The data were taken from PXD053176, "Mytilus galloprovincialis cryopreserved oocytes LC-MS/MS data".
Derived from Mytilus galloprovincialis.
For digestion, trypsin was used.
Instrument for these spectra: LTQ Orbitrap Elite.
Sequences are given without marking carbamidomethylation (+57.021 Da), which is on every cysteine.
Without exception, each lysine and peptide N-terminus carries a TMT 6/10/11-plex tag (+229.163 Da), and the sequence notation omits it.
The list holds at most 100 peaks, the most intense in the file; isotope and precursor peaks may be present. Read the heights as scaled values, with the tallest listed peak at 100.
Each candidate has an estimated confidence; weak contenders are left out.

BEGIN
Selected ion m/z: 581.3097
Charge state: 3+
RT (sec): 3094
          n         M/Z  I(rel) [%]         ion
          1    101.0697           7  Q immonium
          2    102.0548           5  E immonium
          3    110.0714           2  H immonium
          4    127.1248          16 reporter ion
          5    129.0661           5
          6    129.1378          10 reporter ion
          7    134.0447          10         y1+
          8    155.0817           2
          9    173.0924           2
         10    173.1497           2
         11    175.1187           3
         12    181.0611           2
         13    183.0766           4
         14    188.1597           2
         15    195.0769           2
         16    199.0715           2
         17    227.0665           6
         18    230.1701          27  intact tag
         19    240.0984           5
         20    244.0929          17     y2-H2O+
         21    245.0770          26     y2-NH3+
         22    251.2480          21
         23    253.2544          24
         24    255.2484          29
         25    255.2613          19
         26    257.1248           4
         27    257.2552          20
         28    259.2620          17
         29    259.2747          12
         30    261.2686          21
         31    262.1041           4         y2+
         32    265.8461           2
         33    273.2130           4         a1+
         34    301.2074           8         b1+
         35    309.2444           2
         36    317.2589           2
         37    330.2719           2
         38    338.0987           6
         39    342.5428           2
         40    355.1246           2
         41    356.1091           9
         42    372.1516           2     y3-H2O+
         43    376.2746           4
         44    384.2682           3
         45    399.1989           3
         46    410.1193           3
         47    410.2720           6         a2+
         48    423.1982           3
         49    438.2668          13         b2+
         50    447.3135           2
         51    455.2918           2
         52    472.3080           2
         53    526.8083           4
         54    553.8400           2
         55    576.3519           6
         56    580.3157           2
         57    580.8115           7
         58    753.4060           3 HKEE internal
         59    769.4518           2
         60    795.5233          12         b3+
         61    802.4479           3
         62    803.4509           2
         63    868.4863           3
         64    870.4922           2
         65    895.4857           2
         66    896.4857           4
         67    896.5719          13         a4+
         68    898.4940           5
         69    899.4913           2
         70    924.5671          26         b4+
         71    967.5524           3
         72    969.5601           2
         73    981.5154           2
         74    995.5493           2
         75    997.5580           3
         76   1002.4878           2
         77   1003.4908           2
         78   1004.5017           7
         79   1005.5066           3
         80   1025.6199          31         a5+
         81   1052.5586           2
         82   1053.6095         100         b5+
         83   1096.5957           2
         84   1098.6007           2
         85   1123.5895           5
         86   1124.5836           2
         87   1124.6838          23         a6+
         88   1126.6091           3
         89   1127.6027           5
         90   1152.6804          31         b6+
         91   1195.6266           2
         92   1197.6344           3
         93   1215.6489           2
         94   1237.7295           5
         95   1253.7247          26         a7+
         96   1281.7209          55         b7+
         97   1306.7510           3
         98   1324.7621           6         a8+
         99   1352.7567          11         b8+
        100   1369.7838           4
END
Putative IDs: {"AHKEEVEAQQD": 0.99}
PTMs: only the fixed ones | Chemical formula: C68[13C]8H122N18[15N]2O26 | Calculated monoisotopic mass: 1740.9048 Da | Error: +1.4 ppm | Share of listed intensity explained: 58% | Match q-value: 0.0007 | Source protein: SH3 domain-containing protein (MGAL_10B021229, A0A8B6FPI3) | Precursor neutral mass: 1740.907 Da